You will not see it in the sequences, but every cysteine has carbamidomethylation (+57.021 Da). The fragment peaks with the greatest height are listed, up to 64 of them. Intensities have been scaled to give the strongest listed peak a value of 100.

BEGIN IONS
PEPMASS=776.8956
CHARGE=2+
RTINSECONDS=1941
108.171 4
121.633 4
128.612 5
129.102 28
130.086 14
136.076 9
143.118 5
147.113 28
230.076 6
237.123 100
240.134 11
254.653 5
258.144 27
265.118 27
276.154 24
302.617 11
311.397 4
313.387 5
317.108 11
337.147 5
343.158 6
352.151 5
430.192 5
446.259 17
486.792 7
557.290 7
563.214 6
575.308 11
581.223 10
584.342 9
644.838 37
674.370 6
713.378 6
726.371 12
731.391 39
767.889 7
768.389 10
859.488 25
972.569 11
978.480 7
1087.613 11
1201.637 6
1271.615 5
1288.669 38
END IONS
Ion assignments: y1 = 147.113; y2 = 276.154; y4 = 446.259; y5 = 575.308; y6 = 674.370; y7 = 731.391; y8 = 859.488; y9 = 972.569; y9++ = 486.792; y11 = 1201.637; y12 = 1288.669; y12++ = 644.838; y13++ = 726.371; b2 = 265.118; b3 = 352.151; b5 = 581.223; b9 = 978.480; y1-H2O = 129.102; y1-NH3 = 130.086; y2-H2O = 258.144; y5-H2O = 557.290; y7-H2O = 713.378; b5-H2O = 563.214; a2 = 237.123; precursor-H2O++ = 767.889; precursor-NH3++ = 768.389; ND internal = 230.076; SND internal = 317.108; NDL internal = 343.158; SNDL internal = 430.192; Imm-Y = 136.076
Call: TYSNDLKGVEGIEK
ID confidence: 0.99
Modifications: none
Formula: C67H109N17O25
Calculated monoisotopic mass: 1551.7781 Da
Share of listed intensity explained: 87%
From protein: Nephrocystin 3-like N-terminal domain-containing protein (ASPBRDRAFT_211648, A0A1L9U3L0)
Position in protein: 2009-2022
Organism: Aspergillus brasiliensis
Order taken from the database: N4-D5, G11-I12

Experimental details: Sampled organism(s): Aspergillus brasiliensis CBS 101740. Experimental condition: strain: CBS 101740; material: conidia; treatment: pulsed light; dose: 1.24 J/cm2. For digestion, trypsin was used. Analysis was carried out on Q Exactive HF.